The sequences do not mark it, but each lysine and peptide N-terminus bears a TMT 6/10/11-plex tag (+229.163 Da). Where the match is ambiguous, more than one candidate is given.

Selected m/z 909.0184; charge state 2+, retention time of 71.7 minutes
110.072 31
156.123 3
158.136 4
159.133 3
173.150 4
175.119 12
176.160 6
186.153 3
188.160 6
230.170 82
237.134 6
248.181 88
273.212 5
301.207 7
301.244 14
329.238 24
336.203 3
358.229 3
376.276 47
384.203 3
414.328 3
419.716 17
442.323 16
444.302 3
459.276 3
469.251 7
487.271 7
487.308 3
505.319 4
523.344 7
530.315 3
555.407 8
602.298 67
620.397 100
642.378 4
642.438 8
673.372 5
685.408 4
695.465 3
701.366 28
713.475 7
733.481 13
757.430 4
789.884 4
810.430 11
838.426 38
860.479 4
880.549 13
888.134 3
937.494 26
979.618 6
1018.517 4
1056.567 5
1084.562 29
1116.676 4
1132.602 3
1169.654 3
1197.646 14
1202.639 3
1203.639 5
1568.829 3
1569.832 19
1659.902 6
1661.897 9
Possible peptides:
1) AGEDVHVFIPFK - 99%
Chemical formula: C81[13C]8H135N17[15N]2O21; Theoretical neutral mass: 1816.0289 Da; Precursor mass error: -3.7 ppm; Share of listed intensity explained: 66%; Bonds covered: 11 of 11; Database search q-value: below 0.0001; Protein: Titin (TTN, A0A5F5PKC5); Position in protein: 28175-28186; Species: Equus caballus
Explained peaks: 376.28 y1; 523.34 y2; 620.40 y3; 733.48 y4; 880.55 y5; 979.62 y6; 1116.68 y7; 301.21 b1; 358.23 b2; 487.27 b3; 602.30 b4; 701.37 b5; 838.43 b6; 419.72 b6²⁺; 937.49 b7; 469.25 b7²⁺; 1084.56 b8; 1197.65 b9; 273.21 a1; 459.28 a3; 673.37 a5; 810.43 a6; 1056.57 a8; 1169.65 a9; 237.13 internal VH; 336.20 internal VHV; 384.20 internal HVF; 110.07 immonium H; 230.17 tag ion

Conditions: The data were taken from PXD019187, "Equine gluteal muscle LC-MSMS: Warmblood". The sample originates from Equus caballus. Recorded for this sample: strain: Warmblood; material: gluteus medius muscle; mixed groups: myofibrillar myopathy and control horses in one TMT10 set; extract: RIPA buffer protein extract, tryptic peptides. Protein digestion was performed with trypsin. Source instrument: Q Exactive HF.